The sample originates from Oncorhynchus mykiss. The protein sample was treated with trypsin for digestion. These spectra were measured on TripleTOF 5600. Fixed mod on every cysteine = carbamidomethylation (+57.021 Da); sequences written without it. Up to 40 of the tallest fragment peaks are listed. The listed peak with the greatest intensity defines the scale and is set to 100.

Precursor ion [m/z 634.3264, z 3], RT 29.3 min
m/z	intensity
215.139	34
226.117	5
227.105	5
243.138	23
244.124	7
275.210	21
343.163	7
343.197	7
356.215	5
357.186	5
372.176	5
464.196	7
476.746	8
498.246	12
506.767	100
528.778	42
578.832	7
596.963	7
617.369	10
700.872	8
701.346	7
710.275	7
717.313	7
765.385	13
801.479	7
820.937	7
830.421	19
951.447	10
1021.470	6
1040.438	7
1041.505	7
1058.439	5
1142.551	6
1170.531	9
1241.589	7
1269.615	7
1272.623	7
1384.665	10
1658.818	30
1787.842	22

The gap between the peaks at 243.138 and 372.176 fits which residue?
Observed difference: 129.038. Matching residue: glutamate (E). Residue mass: 129.043.

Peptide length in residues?
Number of residues: 16.

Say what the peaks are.
215.14: a2+, 1658.82: y14+, 243.14: b2+, 1787.84: y15+, 275.21: y2+, 765.39: y13++, 617.37: y5+, 700.87: y12++, 801.48: y7+, 343.20: internal VDK, 578.83: y10++, 372.18: b3+

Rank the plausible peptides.
LEEEEDRAQALQVDKK, probability 0.99